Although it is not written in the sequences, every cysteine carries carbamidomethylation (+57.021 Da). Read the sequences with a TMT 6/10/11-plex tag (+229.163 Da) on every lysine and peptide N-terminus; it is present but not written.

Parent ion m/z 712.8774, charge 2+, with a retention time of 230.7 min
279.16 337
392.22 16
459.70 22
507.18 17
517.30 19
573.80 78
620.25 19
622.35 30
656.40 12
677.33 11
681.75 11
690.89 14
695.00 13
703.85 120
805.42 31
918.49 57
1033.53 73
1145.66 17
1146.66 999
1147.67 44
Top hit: TPVDYIDLPY (90%)
Theoretical neutral mass: 1423.7438 Da | Share of listed intensity explained: 87% | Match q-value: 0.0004 | Precursor neutral mass: 1423.740 Da | Specificity: one end was not made by the enzyme | Order taken from the database: T1-Y5, P9-Y10
What each peak is:
279.16 337 y2
392.22 16 y3
459.70 22 none
507.18 17 y4
517.30 19 none
573.80 78 none
620.25 19 none
622.35 30 none
656.40 12 none
677.33 11 none
681.75 11 none
690.89 14 none
695.00 13 none
703.85 120 prec-H2O^2
805.42 31 b5
918.49 57 b6
1033.53 73 b7
1145.66 17 none
1146.66 999 b8
1147.67 44 b8 M+1

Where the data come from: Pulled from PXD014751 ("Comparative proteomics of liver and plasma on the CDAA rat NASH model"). Sample organism: Rattus norvegicus. Sample conditions: strain: Han Wistar (RjHan:WI); time: 12 weeks on diet; diet: CDAA and CSAA animals mixed in one TMT plex. The peptides come from proteins digested with trypsin. Acquisition: CID on Orbitrap Fusion Lumos. Fragments were measured at unit resolution, so match them within 0.5 m/z.